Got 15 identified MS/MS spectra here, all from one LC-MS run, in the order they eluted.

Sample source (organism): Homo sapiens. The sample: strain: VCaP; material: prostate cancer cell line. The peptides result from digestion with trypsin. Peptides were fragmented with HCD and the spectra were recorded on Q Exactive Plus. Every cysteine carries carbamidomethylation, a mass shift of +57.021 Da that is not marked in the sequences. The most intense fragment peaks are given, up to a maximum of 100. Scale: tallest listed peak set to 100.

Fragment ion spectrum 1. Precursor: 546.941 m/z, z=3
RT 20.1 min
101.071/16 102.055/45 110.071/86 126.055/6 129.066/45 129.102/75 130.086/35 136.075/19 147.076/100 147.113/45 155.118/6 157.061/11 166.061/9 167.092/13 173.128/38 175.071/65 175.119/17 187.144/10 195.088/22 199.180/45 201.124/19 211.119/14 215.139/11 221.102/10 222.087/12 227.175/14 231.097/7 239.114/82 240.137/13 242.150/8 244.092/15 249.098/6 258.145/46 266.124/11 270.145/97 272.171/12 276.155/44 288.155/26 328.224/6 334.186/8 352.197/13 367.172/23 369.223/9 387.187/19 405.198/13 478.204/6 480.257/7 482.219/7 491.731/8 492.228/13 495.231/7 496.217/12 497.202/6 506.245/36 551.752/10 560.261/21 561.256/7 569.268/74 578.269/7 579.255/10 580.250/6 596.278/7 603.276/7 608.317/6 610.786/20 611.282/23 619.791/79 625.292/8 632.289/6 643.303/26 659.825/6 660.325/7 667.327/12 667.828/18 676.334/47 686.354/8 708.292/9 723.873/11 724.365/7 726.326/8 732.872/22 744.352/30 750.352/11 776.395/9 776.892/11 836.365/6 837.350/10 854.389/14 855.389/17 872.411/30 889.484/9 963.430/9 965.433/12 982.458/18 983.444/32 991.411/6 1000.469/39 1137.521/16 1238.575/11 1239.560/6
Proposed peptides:
* SSLITHQQTHTEEK - 99%
Interpreted peaks:
  101.071 Imm-Q
  102.055 Imm-E
  110.071 Imm-H
  129.102 y1-H2O
  130.086 y1-NH3
  147.076 a2
  147.113 y1
  157.061 b2-H2O
  173.128 SL-CO internal
  175.071 b2
  187.144 IT-CO internal
  199.180 LI-CO internal
  201.124 SL internal
  211.119 TH-CO internal
  215.139 IT internal
  221.102 TH-H2O internal
  227.175 LI internal
  231.097 TE internal
  239.114 TH internal
  258.145 y2-H2O
  266.124 HQ internal
  270.145 b3-H2O
  276.155 y2
  288.155 b3
  328.224 LIT internal
  334.186 ITH-H2O internal
  352.197 ITH internal
  367.172 THQ internal
  387.187 y3-H2O
  405.198 y3
  480.257 ITHQ internal
  491.731 y8-H2O^2+
  492.228 y8-NH3^2+
  495.231 THQQ internal
  497.202 HTEE internal
  506.245 y4
  560.261 y9-H2O^2+
  569.268 y9^2+
  610.786 y10-H2O^2+
  611.282 y10-NH3^2+
  619.791 y10^2+
  625.292 y5-H2O
  643.303 y5
  667.327 y11-H2O^2+
  667.828 y11-H2O^2+ isotope
  676.334 y11^2+
  723.873 y12-H2O^2+
  724.365 y12-NH3^2+
  732.872 y12^2+
  744.352 y6
  776.395 y13^2+
  776.892 y13^2+ isotope
  855.389 y7-NH3
  872.411 y7
  982.458 y8-H2O
  983.444 y8-NH3
  1000.469 y8
  1137.521 y9
  1238.575 y10

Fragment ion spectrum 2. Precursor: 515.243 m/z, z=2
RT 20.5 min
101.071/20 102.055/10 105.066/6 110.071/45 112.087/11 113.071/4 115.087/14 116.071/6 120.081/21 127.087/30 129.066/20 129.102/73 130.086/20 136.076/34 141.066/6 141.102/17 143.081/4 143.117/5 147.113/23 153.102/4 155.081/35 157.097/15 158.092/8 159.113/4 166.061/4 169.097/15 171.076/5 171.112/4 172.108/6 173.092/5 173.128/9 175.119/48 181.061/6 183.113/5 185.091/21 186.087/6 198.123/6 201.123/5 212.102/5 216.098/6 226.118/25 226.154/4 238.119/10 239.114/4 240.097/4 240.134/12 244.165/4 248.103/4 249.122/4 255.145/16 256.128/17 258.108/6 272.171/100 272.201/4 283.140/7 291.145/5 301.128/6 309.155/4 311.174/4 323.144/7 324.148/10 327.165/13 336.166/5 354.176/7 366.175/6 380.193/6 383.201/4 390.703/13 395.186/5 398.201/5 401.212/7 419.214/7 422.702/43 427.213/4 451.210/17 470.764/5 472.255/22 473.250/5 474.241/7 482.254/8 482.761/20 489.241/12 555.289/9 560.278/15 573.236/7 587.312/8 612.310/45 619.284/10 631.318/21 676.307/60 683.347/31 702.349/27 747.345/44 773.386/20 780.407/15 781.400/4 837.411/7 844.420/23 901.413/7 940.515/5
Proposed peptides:
* GAGPAGM(ox)AEPR - 99%
Interpreted peaks:
  101.071 a2
  102.055 Imm-E
  112.087 Imm-R-NH3
  129.066 b2
  158.092 a3
  175.119 y1
  186.087 b3
  226.118 AGP internal
  255.145 y2-NH3
  272.171 y2
  283.140 b4
  336.166 b5-H2O
  354.176 b5
  383.201 y3-H2O
  390.703 y8-CH4SO^2+
  401.212 y3
  419.214 y9-CH4SO^2+
  422.702 y8^2+
  451.210 y9^2+
  472.255 y4
  555.289 y5-CH4SO
  573.236 PAGM(ox)AE internal
  612.310 y6-CH4SO
  619.284 y5
  676.307 y6
  683.347 y7-CH4SO
  747.345 y7
  901.413 y9

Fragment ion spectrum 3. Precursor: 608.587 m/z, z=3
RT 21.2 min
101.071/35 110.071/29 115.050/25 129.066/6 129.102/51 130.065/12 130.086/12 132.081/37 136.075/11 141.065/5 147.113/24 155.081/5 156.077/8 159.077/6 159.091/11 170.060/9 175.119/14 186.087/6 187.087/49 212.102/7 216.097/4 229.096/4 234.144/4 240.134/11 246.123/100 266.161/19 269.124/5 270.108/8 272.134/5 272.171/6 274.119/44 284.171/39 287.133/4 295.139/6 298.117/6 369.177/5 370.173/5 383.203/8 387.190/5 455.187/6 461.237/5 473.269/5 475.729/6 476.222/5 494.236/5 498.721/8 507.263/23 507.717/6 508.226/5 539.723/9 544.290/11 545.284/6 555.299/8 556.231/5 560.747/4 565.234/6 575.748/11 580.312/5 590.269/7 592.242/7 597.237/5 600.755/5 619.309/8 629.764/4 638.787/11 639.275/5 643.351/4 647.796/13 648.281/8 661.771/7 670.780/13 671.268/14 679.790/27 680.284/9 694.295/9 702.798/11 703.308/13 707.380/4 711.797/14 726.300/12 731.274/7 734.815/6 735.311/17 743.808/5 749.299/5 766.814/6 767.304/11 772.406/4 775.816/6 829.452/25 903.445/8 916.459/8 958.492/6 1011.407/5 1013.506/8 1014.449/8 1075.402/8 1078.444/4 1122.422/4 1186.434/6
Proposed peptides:
* SWQGTADGGM(ox)M(ox)DRDHK - 90%
Interpreted peaks:
  101.071 Imm-Q
  110.071 Imm-H
  129.102 y1-H2O
  130.086 y1-NH3
  147.113 y1
  159.091 Imm-W
  246.123 a2
  266.161 y2-H2O
  269.124 QGT-H2O internal
  274.119 b2
  284.171 y2
  287.133 QGT internal
  539.723 y9^2+
  555.299 y4
  565.234 y10-CH4SO^2+
  597.237 y10^2+
  679.790 y13-CH4SO^2+
  711.797 y13^2+
  766.814 y14-H2O^2+
  767.304 y14-NH3^2+
  775.816 y14^2+
  1078.444 y9

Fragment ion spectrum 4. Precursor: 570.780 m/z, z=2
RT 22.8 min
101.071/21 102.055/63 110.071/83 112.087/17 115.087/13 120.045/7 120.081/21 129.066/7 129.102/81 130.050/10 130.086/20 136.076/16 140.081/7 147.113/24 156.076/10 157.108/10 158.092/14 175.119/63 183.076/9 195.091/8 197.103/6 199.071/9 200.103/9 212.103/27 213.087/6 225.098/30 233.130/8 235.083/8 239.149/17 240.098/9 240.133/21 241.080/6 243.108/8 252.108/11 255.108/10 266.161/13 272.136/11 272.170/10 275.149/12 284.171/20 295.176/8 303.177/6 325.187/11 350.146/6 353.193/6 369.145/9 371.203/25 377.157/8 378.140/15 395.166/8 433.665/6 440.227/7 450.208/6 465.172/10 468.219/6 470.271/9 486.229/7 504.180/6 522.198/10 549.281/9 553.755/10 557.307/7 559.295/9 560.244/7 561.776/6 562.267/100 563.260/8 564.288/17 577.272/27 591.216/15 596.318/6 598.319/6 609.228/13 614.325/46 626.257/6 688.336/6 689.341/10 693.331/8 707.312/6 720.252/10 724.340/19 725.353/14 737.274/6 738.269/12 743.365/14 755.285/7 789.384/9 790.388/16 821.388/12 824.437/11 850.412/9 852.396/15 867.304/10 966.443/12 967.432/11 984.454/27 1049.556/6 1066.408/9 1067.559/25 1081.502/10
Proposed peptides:
* RYQEFQNR - 99%
Interpreted peaks:
  101.071 Imm-Q
  102.055 Imm-E
  112.087 Imm-R-NH3
  120.081 Imm-F
  136.076 Imm-Y
  157.108 y1-H2O
  158.092 y1-NH3
  175.119 y1
  272.136 y2-NH3
  549.281 a4
  560.244 b4-NH3
  561.776 precursor-H2O^2+
  562.267 precursor-NH3^2+
  564.288 y4
  577.272 b4
  693.331 y5
  707.312 b5-NH3
  724.340 b5
  821.388 y6
  852.396 b6
  966.443 b7
  967.432 y7-NH3
  984.454 y7
Looks chimeric with: QEHSGSEEAQKPNLEGSVSHK/4 at m/z 570.27, with y1 147.113, y2 284.171, y3 371.203, b3 395.166, y4 470.271, y5 557.307, y6 614.325, y7 743.365

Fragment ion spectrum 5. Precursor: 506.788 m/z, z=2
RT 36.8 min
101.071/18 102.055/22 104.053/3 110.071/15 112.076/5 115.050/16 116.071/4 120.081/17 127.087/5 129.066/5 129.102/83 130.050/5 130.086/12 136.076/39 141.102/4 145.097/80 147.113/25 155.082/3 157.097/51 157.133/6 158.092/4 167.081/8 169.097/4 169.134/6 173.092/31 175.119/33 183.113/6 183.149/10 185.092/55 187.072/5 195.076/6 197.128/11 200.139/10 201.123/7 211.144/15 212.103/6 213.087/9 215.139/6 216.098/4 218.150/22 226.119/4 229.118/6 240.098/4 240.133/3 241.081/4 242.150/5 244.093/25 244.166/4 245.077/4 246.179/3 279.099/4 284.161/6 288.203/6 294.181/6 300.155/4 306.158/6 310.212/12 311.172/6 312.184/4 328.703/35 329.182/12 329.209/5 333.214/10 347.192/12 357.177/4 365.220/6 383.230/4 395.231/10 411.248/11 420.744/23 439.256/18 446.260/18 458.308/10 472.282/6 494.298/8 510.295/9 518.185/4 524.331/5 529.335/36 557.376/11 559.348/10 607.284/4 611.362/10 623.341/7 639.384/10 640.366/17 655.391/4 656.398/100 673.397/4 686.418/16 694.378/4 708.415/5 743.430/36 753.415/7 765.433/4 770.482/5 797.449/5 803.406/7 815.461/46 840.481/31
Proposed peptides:
* TAPSPLVEAK - 99%
Interpreted peaks:
  102.055 Imm-E
  129.102 y1-H2O
  130.086 y1-NH3
  145.097 a2
  147.113 y1
  155.082 b2-H2O
  173.092 b2
  200.139 y2-H2O
  201.123 y2-NH3
  218.150 y2
  242.150 a3
  300.155 VEA internal
  310.212 PLV internal
  328.703 y6^2+
  329.182 y3-H2O
  347.192 y3
  357.177 b4
  395.231 PSPL internal
  420.744 y8^2+
  439.256 PLVE internal
  446.260 y4
  494.298 PSPLV internal
  510.295 PLVEA internal
  559.348 y5
  623.341 PSPLVE internal
  656.398 y6
  743.430 y7
  840.481 y8

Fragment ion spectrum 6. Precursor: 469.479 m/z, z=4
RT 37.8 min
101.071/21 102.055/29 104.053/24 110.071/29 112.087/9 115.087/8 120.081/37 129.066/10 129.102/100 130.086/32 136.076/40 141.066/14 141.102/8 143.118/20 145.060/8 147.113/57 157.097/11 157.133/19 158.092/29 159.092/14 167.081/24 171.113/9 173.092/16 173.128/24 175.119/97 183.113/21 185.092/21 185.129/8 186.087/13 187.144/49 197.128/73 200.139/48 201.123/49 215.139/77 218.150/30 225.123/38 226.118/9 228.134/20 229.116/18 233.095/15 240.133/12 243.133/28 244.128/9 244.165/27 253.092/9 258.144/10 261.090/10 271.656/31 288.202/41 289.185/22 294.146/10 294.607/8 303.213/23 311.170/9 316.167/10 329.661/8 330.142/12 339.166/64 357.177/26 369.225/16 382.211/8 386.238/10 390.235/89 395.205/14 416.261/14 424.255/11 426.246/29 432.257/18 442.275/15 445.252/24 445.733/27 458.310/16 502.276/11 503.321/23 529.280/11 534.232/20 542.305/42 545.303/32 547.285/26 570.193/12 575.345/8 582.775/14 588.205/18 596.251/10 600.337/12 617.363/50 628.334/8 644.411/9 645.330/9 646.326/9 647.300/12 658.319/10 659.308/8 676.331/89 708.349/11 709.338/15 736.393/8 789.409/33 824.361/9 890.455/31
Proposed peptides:
* TM(ox)HDSVNALTLEDEKR - 99%
Interpreted peaks:
  102.055 Imm-E
  104.053 Imm-M
  110.071 Imm-H
  112.087 Imm-R-NH3
  158.092 y1-NH3
  175.119 y1
  185.092 b2-CH4SO
  226.118 y5^3+
  294.607 b5^2+
  303.213 y2
  329.661 y5-H2O^2+
  395.205 y6^2+
  432.257 y3
  445.733 y7^2+
  502.276 y8^2+
  529.280 y4-H2O
  547.285 y4
  570.193 b5-H2O
  588.205 b5
  658.319 y5-H2O
  659.308 y5-NH3
  676.331 y5
  789.409 y6
  890.455 y7

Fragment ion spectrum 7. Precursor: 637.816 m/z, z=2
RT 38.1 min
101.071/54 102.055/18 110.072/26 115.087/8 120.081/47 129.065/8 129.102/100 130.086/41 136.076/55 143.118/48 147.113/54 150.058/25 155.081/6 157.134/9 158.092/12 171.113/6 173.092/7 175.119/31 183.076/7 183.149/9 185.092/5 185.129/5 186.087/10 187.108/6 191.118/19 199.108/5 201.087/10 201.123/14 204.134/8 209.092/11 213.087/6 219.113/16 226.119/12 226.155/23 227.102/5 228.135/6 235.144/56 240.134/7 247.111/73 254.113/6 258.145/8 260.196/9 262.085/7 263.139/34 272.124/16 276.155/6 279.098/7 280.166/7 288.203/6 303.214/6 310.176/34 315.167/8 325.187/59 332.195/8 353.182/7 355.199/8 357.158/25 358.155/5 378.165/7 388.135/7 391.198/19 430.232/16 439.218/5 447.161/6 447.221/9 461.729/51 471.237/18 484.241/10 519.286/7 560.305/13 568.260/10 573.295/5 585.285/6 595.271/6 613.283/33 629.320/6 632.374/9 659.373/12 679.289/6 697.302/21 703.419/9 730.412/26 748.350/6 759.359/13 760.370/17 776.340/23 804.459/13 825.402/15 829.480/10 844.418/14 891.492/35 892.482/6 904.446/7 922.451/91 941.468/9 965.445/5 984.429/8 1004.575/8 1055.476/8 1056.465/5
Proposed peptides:
* (pyro)-QAGIPKEEEYK - 99%
Interpreted peaks:
  101.071 Imm-Q
  102.055 Imm-E
  129.102 y1-H2O
  130.086 y1-NH3
  136.076 Imm-Y
  147.113 y1
  155.081 a2
  183.076 b2
  310.176 y2
  325.187 a4
  353.182 b4
  355.199 PKE internal
  388.135 EEE internal
  439.218 y3
  461.729 y7^2+
  484.241 PKEE internal
  568.260 y4
  573.295 y10-H2O^2+
  613.283 PKEEE internal
  679.289 y5-H2O
  697.302 y5
  776.340 PKEEEY internal
  825.402 y6
  904.446 y7-H2O
  922.451 y7

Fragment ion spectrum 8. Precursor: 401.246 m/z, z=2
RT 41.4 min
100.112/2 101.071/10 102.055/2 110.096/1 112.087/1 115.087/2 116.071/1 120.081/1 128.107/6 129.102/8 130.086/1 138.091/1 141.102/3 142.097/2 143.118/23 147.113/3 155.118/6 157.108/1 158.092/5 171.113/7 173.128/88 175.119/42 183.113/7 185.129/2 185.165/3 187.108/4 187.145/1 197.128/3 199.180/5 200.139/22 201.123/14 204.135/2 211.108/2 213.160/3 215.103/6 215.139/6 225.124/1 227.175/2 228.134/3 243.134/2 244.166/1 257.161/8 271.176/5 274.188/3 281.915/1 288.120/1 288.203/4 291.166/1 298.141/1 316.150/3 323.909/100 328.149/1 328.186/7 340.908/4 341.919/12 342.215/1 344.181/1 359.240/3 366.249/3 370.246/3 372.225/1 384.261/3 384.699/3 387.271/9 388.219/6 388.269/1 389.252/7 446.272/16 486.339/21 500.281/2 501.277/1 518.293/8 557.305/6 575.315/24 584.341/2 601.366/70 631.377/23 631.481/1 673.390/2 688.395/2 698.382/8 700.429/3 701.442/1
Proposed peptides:
* TVDVIVR - 99%
Interpreted peaks:
  112.087 Imm-R-NH3
  157.108 y1-H2O
  158.092 y1-NH3
  173.128 a2
  175.119 y1
  183.113 b2-H2O
  185.165 VI-CO internal
  187.108 VD-CO internal
  201.123 b2
  213.160 VI internal
  215.103 VD internal
  257.161 y2-NH3
  274.188 y2
  298.141 b3-H2O
  316.150 b3
  328.186 DVI internal
  370.246 y3-NH3
  387.271 y3
  486.339 y4
  584.341 y5-NH3
  601.366 y5
  700.429 y6

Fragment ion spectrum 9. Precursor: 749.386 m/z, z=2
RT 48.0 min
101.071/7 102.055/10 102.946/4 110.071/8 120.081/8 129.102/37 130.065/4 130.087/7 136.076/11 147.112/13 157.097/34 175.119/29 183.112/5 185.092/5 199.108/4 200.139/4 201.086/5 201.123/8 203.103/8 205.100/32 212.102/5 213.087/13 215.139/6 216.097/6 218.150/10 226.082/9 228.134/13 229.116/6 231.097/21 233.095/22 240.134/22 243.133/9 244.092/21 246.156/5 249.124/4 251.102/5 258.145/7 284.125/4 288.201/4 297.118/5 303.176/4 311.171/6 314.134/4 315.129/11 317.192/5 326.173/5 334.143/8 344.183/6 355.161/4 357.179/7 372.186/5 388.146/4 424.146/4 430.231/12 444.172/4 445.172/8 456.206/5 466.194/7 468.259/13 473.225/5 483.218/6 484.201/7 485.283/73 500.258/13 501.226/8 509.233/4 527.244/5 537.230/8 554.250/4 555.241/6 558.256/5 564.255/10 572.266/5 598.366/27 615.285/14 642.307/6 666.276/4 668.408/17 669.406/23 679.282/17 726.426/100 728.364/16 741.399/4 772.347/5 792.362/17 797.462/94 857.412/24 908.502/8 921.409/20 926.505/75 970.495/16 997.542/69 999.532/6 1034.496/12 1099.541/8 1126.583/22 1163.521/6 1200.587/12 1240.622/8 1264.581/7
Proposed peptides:
* GSLNEAEAGALPAAAR - 99%
Interpreted peaks:
  102.055 Imm-E
  175.119 y1
  183.112 SL-H2O internal
  200.139 LN-CO internal
  201.086 EA internal
  201.123 SL internal
  216.097 NE-CO internal
  226.082 NE-H2O internal
  228.134 LN internal
  240.134 b3-H2O
  244.092 NE internal
  246.156 y2
  258.145 b3
  297.118 NEA-H2O internal
  311.171 PAAA internal
  315.129 NEA internal
  317.192 y3
  355.161 b4-NH3
  357.179 LNE internal
  372.186 b4
  444.172 NEAE internal
  468.259 y5-NH3
  483.218 b5-H2O
  484.201 b5-NH3
  485.283 y5
  501.226 b5
  555.241 b6-NH3
  572.266 b6
  598.366 y6
  669.406 y7
  726.426 y8
  772.347 b8
  797.462 y9
  908.502 y10-H2O
  926.505 y10
  997.542 y11
  1126.583 y12
  1240.622 y13
Looks chimeric with: TMTELEIDM(ox)NQR/2 at m/z 748.84, with b2 233.095, y2 303.176, b3 334.143, y4 564.255, y5 679.282, y6 792.362, y7 921.409, y8 1034.496, y10 1264.581

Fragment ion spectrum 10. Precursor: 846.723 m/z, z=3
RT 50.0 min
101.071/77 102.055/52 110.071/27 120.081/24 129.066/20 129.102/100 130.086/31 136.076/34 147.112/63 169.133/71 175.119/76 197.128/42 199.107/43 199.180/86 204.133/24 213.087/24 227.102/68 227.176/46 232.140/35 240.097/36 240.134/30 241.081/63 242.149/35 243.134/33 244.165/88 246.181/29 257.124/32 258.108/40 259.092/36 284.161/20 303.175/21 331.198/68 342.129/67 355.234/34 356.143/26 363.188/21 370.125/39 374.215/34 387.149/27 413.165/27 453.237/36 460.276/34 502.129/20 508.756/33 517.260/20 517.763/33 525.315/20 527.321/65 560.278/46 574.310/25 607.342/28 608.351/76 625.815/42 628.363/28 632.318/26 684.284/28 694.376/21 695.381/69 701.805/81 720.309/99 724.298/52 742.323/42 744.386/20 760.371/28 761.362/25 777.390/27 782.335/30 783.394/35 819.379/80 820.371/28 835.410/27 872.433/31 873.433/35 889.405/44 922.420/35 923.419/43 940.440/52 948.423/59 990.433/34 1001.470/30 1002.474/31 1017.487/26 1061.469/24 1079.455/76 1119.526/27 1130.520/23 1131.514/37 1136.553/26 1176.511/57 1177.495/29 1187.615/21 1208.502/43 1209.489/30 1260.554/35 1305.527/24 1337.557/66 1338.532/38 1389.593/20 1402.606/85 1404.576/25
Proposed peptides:
* QKPEEEAGAPVPEDATFSEYSEK - 90%
Interpreted peaks:
  101.071 a1
  102.055 Imm-E
  120.081 b2-H2O^2+
  129.102 y1-H2O
  130.086 y1-NH3
  136.076 Imm-Y
  147.112 y1
  240.097 EAG-H2O internal
  240.134 b2-NH3
  258.108 EAG internal
  342.129 PED internal
  356.143 PEE internal
  363.188 y3
  387.149 EEAG internal
  413.165 PEDA internal
  560.278 b11-NH3^2+
  701.805 y12^2+
  742.323 y6
  889.405 y7
  922.420 b9-H2O
  923.419 b9-NH3
  940.440 b9
  990.433 y8
  1061.469 y9
  1119.526 b11-NH3
  1136.553 b11
  1176.511 y10
  1305.527 y11
  1402.606 y12

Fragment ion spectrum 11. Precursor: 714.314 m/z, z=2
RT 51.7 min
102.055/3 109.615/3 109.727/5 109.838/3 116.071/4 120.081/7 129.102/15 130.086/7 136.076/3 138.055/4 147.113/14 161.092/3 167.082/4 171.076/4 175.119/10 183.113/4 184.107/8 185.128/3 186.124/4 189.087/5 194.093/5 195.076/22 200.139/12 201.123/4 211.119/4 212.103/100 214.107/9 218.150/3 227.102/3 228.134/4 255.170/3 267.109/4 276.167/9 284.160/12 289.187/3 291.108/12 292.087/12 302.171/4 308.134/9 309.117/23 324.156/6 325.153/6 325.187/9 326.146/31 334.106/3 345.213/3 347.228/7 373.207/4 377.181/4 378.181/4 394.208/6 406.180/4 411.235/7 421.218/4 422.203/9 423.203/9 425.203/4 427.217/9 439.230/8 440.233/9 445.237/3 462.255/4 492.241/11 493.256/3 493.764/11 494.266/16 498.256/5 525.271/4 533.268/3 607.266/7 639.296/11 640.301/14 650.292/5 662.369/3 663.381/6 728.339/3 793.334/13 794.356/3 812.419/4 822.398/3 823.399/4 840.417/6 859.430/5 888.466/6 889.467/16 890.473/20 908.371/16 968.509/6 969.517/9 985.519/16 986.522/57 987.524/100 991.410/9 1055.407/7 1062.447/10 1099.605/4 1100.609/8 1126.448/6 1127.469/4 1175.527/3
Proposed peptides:
* STLAM(ox)DWDSETR - 90%
Interpreted peaks:
  102.055 Imm-E
  161.092 a2
  171.076 b2-H2O
  175.119 y1
  189.087 b2
  276.167 y2
  284.160 b3-H2O
  302.171 b3
  345.213 a4
  373.207 b4
  492.241 y4
  607.266 y5
  908.371 y7
  991.410 y8-CH4SO
  1055.407 y8
  1062.447 y9-CH4SO
  1126.448 y9
  1175.527 y10-CH4SO

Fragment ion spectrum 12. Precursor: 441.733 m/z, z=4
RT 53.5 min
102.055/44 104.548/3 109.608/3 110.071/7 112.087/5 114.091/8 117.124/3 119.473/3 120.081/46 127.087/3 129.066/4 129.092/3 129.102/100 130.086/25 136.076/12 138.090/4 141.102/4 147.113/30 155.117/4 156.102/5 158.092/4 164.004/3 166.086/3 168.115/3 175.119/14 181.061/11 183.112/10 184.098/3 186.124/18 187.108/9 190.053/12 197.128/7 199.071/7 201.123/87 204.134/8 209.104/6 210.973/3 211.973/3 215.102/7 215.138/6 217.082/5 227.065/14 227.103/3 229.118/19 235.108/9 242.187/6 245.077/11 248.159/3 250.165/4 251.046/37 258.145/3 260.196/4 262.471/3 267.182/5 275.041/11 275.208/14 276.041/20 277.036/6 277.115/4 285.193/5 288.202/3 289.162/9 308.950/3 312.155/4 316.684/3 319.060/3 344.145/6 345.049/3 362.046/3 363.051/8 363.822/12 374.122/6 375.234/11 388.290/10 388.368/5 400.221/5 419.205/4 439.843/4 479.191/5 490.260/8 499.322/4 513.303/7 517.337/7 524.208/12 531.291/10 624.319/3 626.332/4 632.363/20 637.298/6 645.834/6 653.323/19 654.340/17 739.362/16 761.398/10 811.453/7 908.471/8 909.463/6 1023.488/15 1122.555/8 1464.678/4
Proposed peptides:
* VEDLGKVDFEDEIKK - 99%
Interpreted peaks:
  102.055 Imm-E
  120.081 Imm-F
  129.102 y1-H2O
  130.086 y1-NH3
  147.113 y1
  201.123 a2
  229.118 b2
  250.165 y4-H2O^2+
  275.208 y2
  285.193 GKV internal
  316.684 y5^2+
  344.145 b3
  374.122 EDE internal
  388.290 y3
  400.221 GKVD internal
  499.322 y4-H2O
  517.337 y4
  632.363 y5
  645.834 y11-NH3^2+
  654.340 y11^2+
  761.398 y6
  908.471 y7
  1023.488 y8
  1122.555 y9

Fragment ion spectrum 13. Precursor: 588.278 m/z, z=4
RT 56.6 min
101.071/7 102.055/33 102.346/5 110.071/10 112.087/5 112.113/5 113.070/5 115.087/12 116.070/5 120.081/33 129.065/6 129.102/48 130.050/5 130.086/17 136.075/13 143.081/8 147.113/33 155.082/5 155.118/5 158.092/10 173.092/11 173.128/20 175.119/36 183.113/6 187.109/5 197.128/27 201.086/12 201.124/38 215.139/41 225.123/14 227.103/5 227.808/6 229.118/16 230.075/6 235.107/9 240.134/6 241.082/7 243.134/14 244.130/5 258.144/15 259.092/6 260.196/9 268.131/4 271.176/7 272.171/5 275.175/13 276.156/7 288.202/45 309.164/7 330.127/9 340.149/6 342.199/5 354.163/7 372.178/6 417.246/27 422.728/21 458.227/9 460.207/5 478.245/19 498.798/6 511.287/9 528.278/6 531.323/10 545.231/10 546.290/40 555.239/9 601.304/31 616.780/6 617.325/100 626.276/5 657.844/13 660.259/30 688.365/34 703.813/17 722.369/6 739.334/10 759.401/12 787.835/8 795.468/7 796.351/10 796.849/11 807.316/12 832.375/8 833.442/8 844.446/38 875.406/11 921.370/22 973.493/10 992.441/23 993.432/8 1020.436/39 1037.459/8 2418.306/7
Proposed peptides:
* GRDSEDFNVKEEANAAAEEIR - 99%
Interpreted peaks:
  102.055 Imm-E
  112.087 Imm-R-NH3
  120.081 Imm-F
  158.092 y1-NH3
  175.119 y1
  271.176 y2-NH3
  288.202 y2
  309.164 y5^2+
  330.127 EEA internal
  354.163 EEI-H2O internal
  372.178 EEI internal
  417.246 y3
  458.227 KEEA internal
  528.278 y4-H2O
  545.231 b5
  546.290 y4
  617.325 y5
  660.259 b6
  688.365 y6
  703.813 b12^2+
  739.334 b13^2+
  759.401 y7
  787.835 b14-NH3^2+
  796.351 b14^2+
  796.849 b14^2+ isotope
  921.370 b8
  992.441 a9
  1020.436 b9

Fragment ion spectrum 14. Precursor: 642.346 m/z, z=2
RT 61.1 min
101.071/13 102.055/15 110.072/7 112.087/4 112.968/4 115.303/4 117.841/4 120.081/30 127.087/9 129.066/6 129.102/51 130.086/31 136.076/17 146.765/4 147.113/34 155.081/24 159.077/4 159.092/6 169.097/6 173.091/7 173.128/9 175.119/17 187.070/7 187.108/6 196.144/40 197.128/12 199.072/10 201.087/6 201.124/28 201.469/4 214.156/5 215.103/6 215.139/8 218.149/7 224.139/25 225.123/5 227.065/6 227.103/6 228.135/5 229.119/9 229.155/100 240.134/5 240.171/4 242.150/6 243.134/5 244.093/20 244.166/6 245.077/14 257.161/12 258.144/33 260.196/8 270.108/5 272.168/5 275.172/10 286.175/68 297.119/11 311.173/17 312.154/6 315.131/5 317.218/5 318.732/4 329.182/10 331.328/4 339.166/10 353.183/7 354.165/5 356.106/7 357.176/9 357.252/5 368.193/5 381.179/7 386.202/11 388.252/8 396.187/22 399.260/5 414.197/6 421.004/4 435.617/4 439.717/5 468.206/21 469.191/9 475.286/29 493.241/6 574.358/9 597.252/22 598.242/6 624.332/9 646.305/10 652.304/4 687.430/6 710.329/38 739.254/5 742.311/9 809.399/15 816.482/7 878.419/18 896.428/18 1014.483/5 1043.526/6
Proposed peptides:
* (pyro)-QENIELGEKLK - 90%
Interpreted peaks:
  101.071 Imm-Q
  102.055 Imm-E
  129.102 y1-H2O
  130.086 y1-NH3
  147.113 y1
  260.196 y2
  468.206 b4
  574.358 y5
  597.252 b5
  687.430 y6
  710.329 b6
  816.482 y7

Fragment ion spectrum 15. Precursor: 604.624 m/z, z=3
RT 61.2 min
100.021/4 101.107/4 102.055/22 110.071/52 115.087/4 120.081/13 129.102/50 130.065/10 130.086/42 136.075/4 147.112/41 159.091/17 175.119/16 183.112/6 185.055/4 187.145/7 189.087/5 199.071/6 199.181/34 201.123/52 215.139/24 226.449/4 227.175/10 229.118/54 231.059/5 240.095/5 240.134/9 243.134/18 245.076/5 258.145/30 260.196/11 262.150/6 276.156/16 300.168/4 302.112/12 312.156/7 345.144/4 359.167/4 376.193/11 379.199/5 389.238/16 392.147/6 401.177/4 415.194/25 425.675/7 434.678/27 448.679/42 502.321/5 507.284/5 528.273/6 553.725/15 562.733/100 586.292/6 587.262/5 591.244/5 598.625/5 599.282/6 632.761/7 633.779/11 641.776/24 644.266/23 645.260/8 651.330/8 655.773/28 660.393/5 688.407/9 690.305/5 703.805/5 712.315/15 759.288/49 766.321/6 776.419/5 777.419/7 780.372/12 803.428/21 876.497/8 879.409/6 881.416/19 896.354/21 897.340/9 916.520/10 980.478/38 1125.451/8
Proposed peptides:
* ERDQDDHIDWLLEK - 99%
Interpreted peaks:
  101.107 Imm-K
  102.055 a1
  110.071 Imm-H
  129.102 y1-H2O
  130.065 y2-NH3^2+
  130.086 y1-NH3
  147.112 y1
  159.091 Imm-W
  199.181 LL-CO internal
  201.123 ID-CO internal
  215.139 LE-CO internal
  227.175 LL internal
  229.118 ID internal
  231.059 DD internal
  243.134 LE internal
  258.145 y2-H2O
  276.156 y2
  300.168 WL internal
  302.112 DW internal
  389.238 y3
  401.177 b3
  415.194 IDW internal
  448.679 b7^2+
  502.321 y4
  553.725 b9-H2O^2+
  562.733 b9^2+
  598.625 precursor-H2O^3+
  644.266 b5
  655.773 b10^2+
  688.407 y5
  703.805 b11-NH3^2+
  712.315 b11^2+
  759.288 b6
  803.428 y6
  896.354 b7
  916.520 y7